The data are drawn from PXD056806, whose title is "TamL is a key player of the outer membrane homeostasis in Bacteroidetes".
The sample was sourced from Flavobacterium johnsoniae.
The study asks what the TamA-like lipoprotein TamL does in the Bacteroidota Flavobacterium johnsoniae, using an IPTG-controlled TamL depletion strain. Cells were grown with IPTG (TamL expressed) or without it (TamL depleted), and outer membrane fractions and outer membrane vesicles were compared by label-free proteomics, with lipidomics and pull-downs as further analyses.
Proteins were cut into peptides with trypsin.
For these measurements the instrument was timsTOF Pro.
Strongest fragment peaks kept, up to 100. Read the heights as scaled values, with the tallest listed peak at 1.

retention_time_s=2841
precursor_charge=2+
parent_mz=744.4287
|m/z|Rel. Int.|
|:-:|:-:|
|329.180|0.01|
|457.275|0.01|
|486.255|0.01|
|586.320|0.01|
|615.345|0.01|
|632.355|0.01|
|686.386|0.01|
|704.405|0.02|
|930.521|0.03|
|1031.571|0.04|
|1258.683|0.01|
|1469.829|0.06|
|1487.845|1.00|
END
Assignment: KTNLTGAVASIDVAK
Match confidence: strong, 90%
Modified residues: none; Elemental formula: C64H114N18O22; Calculated monoisotopic mass: 1486.8355 Da; Precursor mass error: +4.9 ppm; Share of listed intensity explained: 92%; Bonds covered: 7 of 14; Measured neutral mass: 1486.843 Da
Fragment annotation:
precursor 1487.845
y11 1031.571
y10 930.521
b7 686.386
b6 615.345
b4 457.275
y13 1258.683
b12^2+ 586.320
y6 632.355